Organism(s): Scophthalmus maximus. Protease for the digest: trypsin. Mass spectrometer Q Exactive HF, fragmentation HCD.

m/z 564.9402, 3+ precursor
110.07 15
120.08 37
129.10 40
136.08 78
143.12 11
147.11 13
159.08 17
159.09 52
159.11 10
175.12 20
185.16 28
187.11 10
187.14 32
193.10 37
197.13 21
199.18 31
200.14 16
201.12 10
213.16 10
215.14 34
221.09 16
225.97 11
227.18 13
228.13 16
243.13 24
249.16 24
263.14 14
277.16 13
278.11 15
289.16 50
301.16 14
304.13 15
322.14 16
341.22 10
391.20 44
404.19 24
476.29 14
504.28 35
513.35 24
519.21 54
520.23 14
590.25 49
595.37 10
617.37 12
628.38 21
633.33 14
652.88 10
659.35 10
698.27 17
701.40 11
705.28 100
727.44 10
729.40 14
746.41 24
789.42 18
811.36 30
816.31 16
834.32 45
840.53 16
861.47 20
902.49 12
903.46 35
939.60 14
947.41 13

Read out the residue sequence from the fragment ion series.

The 3+ precursor ion, m/z 564.9402, has neutral mass 1691.799 Da.

From a start of water plus a proton (19.018), the y ions read from the C-terminal end:
y1 175.12: +156.10 = R
y2 289.16: +114.04 = N
y3 404.19: +115.03 = D
y4 519.21: +115.02 = D
y5 590.25: +71.04 = A
y6 705.28: +115.03 = D
y7 834.32: +129.04 = E
y8 947.41: +113.09 = L/I
Subtracting the last y ion from MH+: 745.40 = an unread stretch

The b series goes from the N-terminus, and its starting value is a proton (1.007):
b2 277.16: +276.15 = a mass that would fit L/I + Y
b3 391.20: +114.04 = N
b4 504.28: +113.08 = L/I
b5 617.37: +113.09 = L/I
b6 746.41: +129.04 = E

Sequence with mass gaps: [276.15]NLLELEDADDNR. Leu and Ile weigh the same, so both are written L.

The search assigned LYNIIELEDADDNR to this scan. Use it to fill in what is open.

Gap 276.15 -> LY (276.147)
Total: 1691.800 Da calculated, 1691.799 Da from the precursor.

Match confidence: 99%
Fragment annotation: 136.08 -> imm. Y, 175.12 -> y(1), 199.18 -> int II-CO, 200.14 -> int NI-CO, 215.14 -> int IE-CO, 227.18 -> int II, 228.13 -> int NI, 243.13 -> int IE, 249.16 -> a(2), 277.16 -> b(2), 278.11 -> int YN, 289.16 -> y(2), 341.22 -> int NII, 391.20 -> b(3), 404.19 -> y(3), 476.29 -> a(4), 504.28 -> b(4), 519.21 -> y(4), 590.25 -> y(5), 617.37 -> b(5), 705.28 -> y(6), 746.41 -> b(6), 816.31 -> y(7)-H2O, 834.32 -> y(7), 947.41 -> y(8)